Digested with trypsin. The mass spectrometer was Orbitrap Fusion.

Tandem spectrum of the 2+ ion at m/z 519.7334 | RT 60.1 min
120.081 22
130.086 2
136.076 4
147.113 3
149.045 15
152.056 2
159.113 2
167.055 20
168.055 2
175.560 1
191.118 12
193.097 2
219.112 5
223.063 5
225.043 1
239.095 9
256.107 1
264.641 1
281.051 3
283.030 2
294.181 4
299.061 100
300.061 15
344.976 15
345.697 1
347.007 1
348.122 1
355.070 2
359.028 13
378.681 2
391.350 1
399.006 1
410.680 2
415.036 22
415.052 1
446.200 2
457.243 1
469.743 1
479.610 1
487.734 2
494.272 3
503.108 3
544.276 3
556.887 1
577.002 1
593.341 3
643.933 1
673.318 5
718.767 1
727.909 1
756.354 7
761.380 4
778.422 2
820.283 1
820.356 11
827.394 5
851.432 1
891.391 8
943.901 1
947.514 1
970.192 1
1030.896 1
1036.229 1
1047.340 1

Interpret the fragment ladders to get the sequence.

For the precursor at m/z 519.7334 in charge state 2+, the neutral mass is 1037.452 Da.

Reading the y ions from the C-terminus, with water plus a proton (19.018) as the start:
y1 147.113: +128.095 = K
y2 294.181: +147.068 = F
y3 457.243: +163.062 = Y
y4 544.276: +87.033 = S
y5 673.318: +129.042 = E
y6 820.356: +147.038 = M(+15.99)
y7 891.391: +71.035 = A
From: last y ion; to: whole peptide (MH+); difference: 147.07 = F

The matched peptide is FAM[Oxidation]ESYFK, calculated mass 1037.453 Da.

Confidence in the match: near certain, 99%
What each peak is:
147.113	y(1)
294.181	y(2)
457.243	y(3)
544.276	y(4)
673.318	y(5)
820.356	y(6)
410.680	y(6)++
891.391	y(7)
446.200	y(7)++
219.112	b(2)
130.086	y(1)-NH3
756.354	y(6)-CH4SO
378.681	y(6)-CH4SO++
827.394	y(7)-CH4SO
191.118	a(2)
487.734	prec-CH4SO++
348.122	internal AM[Oxidation]E
120.081	F immonium
136.076	Y immonium